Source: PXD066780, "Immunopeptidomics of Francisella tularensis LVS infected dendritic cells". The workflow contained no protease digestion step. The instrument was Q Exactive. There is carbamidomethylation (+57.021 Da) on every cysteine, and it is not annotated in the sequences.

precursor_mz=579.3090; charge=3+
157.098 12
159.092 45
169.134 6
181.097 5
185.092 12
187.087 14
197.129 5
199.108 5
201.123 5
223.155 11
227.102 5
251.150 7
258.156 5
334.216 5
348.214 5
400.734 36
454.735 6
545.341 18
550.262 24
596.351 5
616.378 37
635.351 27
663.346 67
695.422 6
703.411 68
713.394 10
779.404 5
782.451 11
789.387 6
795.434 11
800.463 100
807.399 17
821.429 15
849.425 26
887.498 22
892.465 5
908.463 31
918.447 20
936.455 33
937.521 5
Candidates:
* TREYLWSPSAARLVS, 99%
Mods: none
Chemical formula: C78H122N22O23
Precursor mass error: -0.1 ppm
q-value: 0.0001
Order not fixed by the main ion series: T1-R2, E3-Y4, A11-S15
Explained peaks:
157.098,int. SP-CO
159.092,immonium W
185.092,int. SP
258.156,b2
400.734,y8++
545.341,y5
550.262,b4
596.351,int. PSAARL
616.378,y6
635.351,a5
663.346,b5
703.411,y7
782.451,y8-H2O
800.463,y8
821.429,a6
849.425,b6
887.498,y9
908.463,a7
918.447,b7-H2O
936.455,b7